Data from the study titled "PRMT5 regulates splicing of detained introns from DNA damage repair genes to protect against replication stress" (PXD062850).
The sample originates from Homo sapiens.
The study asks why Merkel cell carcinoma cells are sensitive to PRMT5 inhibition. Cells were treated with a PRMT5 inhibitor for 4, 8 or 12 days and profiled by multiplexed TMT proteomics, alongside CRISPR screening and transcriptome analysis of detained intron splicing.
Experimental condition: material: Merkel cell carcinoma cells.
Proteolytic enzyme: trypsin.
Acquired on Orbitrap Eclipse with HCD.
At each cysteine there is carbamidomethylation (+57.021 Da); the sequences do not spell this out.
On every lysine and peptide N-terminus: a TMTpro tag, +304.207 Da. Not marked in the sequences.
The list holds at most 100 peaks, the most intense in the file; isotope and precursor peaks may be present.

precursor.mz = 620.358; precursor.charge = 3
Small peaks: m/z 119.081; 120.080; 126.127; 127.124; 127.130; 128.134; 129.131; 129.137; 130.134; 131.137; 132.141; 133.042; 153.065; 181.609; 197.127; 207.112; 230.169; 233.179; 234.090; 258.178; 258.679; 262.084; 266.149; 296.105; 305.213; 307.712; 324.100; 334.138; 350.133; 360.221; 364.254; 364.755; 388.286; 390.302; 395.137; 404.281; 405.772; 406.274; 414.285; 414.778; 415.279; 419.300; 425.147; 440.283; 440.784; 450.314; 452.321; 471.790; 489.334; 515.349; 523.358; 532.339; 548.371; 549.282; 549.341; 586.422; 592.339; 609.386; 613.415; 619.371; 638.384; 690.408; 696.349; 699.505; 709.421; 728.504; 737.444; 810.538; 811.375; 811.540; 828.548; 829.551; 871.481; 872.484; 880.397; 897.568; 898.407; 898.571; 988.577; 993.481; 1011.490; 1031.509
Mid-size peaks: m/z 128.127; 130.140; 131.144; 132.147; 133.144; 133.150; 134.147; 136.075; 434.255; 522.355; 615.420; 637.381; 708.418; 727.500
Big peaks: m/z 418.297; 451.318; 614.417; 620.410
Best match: LPVITCYADAK (confidence 0.99)
Mods: only the fixed ones; Chemical formula: C72[13C]14H141N15[15N]4O23S; Calculated mass: 1858.0520 Da; Bonds covered: 10 of 10; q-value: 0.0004; Source protein: Protein RRP5 homolog (PDCD11, Q14690); Position in protein: 530-540; Protein's organism: Homo sapiens; Residues the ladder does not order: none
Assignments: 614.42 [b3]; 418.30 [b1]; 451.32 [y1]; 522.36 [y2]; 637.38 [y3]; 727.50 [b4]; 136.08 [immonium Y]; 708.42 [y4]; 615.42 [b3 isotope]; 133.14 [reporter]; 134.15 [reporter]; 133.15 [reporter]; 132.15 [reporter]; 131.14 [reporter]; 128.13 [reporter]; 130.14 [reporter]; 130.13 [reporter]; 810.54 [b5-18]; 129.13 [reporter]; 305.21 [tag ion]; 132.14 [reporter]; 128.13 [reporter]; 452.32 [y1 isotope]; 127.13 [reporter]; 131.14 [reporter]; 129.14 [reporter]; 828.55 [b5]; 390.30 [a1]; 126.13 [reporter]; 871.48 [y5]; 133.04 [immonium C(cam)]; 419.30 [b1 isotope]; 728.50 [b4 isotope]; 127.12 [reporter]; 296.11 [int. CY-28]; 262.08 [int. TC]; 523.36 [y2 isotope]; 586.42 [a3]; 638.38 [y3 isotope]; 709.42 [y4 isotope]; 197.13 [int. PV]; 988.58 [b6]; 829.55 [b5 isotope]; 872.48 [y5 isotope]; 811.54 [b5-18 isotope]; 515.35 [b2]; 395.14 [int. CYA]; 1031.51 [y6]; 619.37 [y3-18]; 324.10 [int. CY]; 699.51 [a4]; 234.09 [int. TC-28]; 350.13 [int. YAD]; 690.41 [y4-18]; 425.15 [int. TCY]